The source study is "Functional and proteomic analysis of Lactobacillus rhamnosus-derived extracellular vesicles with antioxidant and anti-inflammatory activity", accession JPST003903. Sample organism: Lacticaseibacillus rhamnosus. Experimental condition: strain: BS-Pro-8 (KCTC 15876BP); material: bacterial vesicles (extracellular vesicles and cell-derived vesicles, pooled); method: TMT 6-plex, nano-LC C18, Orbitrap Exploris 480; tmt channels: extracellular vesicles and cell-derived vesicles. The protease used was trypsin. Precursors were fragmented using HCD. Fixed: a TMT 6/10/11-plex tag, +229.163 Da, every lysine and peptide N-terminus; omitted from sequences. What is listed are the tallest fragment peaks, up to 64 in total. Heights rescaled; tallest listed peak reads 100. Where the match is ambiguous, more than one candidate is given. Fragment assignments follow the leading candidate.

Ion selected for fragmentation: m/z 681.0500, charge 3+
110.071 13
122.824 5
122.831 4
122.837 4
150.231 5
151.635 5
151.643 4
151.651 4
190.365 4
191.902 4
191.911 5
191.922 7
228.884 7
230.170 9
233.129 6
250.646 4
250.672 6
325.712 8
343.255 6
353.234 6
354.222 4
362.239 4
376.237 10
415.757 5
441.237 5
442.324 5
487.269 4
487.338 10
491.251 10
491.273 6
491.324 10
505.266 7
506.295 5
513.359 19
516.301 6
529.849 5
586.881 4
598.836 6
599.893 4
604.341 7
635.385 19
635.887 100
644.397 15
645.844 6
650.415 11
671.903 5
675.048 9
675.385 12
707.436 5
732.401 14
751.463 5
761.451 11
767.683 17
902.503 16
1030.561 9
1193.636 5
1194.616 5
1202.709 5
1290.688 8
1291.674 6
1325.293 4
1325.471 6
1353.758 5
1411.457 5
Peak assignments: 513.359 (b3), 902.503 (y9), 732.401 (y7), 110.071 (imm H), 675.385 (parent-NH3^3+), 650.415 (b4), 376.237 (b5^2+), 491.251 (y5), 1030.561 (y10), 230.170 (cleaved tag), 675.048 (parent-H2O^3+), 1290.688 (y12), 325.712 (b4^2+), 604.341 (y6), 598.836 (b9^2+), 343.255 (b1), 645.844 (y12^2+), 442.324 (b2), 751.463 (b5), 506.295 (b7^2+), 1193.636 (y11), 415.757 (b6-H2O^2+)
Best hit: LVAHTPYQGIQLTSAGR (near certain)
Modifications: only the fixed ones
Theoretical neutral mass: 2040.1319 Da
Mass error: -1.8 ppm
Backbone bonds with an ion: 12 of 16
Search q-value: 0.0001
Protein: Manganese transport regulator (BWR10_03545, A0A0E3D232)
Position in protein: 50-66
Protein's organism: Lacticaseibacillus rhamnosus
Measured neutral mass: 2040.128 Da
Order taken from the database: T13-R17